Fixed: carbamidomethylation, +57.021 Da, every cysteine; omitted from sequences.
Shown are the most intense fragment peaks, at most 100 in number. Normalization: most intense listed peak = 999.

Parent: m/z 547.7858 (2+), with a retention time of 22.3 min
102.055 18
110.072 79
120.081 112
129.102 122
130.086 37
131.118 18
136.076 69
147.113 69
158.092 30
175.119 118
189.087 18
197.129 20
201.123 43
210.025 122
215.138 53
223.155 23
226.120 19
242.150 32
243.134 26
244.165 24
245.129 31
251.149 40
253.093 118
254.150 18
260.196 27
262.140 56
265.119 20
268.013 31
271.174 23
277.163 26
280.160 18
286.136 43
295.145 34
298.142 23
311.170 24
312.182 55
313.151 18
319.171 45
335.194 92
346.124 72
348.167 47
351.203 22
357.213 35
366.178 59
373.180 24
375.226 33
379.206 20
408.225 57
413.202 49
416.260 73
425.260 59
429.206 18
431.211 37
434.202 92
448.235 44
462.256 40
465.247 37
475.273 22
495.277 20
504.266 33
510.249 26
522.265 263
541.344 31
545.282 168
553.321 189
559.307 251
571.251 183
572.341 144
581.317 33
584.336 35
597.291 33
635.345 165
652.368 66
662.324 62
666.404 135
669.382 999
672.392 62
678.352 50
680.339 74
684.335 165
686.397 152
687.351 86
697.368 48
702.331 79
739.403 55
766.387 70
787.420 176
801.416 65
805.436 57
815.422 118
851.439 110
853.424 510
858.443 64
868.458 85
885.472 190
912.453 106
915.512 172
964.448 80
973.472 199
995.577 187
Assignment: LQSMIGGGGFK [99%]
Modifications: none; Matched intensity: 20%; Bond coverage: 8 of 10; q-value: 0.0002; From protein: Mitochondrial carrier protein (PPAR00522_LOCUS13022, A0A7S0YI42); Position in protein: 175-185; Measured neutral mass: 1093.557 Da; Residues whose order the peaks leave open: L1-Q2, G9-F10
Peak assignments: 147.113: y1, 351.203: y3, 408.225: y4, 465.247: y5, 522.265: y6, 635.345: y7, 766.387: y8, 853.424: y9, 242.150: b2, 687.351: b7, 129.102: y1-H2O, 130.086: y1-NH3, 964.448: y10-NH3, 311.170: b3-H2O, 120.081: immonium F

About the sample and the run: The analysed material came from Polytomella sp. SAG 198.80. Sample conditions: strain: SAG 198.80; material: cells; medium: HAP medium with acetate (1 gC/L); time: exponential growth phase. Protease used: trypsin. Note that the instrument was Q Exactive HF.